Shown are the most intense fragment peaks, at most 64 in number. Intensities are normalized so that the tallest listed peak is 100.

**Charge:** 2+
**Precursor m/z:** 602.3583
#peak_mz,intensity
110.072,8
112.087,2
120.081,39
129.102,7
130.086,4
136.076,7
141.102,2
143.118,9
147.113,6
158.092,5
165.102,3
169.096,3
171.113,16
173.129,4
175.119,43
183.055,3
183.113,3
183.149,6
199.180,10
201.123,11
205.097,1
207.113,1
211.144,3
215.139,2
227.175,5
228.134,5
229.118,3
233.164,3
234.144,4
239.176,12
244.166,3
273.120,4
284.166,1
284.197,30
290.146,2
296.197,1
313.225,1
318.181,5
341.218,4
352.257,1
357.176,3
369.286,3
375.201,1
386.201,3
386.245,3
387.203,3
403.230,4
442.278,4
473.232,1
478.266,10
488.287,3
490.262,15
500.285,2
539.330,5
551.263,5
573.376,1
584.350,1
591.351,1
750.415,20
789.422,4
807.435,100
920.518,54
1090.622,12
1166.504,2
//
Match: LGILGFLSLDR
Est. probability: 99%
Molecular formula: C56H94N14O15
Monoisotopic mass: 1202.7023 Da
Error: -0.2 ppm
Bond coverage: 9 of 10
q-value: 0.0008
Measured neutral mass: 1202.702 Da
Order not fixed by the main ion series: F6-L7
Matched peaks: 175.119: y1 +R, 290.146: y2 +D, 403.230: y3 +L, 490.262: y4 +S, 750.415: y6 +FL, 807.435: y7 +G, 920.518: y8 +L, 1090.622: y10 +GI, 171.113: b2 +LG, 284.197: b3 +I, 158.092: y1-NH3, 273.120: y2-NH3, 386.201: y3-NH3, 473.232: y4-NH3, 789.422: y7-H2O, 143.118: a2, 173.129: int LS-CO, 183.113: int LS-H2O, 199.180: int IL-CO, 201.123: int LS, 205.097: int GF, 227.175: int IL, 229.118: int LD, 318.181: int LGF, 341.218: int GILG, 112.087: imm(R-NH3), 120.081: imm(F)

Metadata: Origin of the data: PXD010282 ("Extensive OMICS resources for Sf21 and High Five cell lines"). Species listed for the study: Spodoptera frugiperda and Trichoplusia ni. The sample was digested using trypsin. Where isotope peaks gave a fragment's charge, it was converted to its singly charged m/z.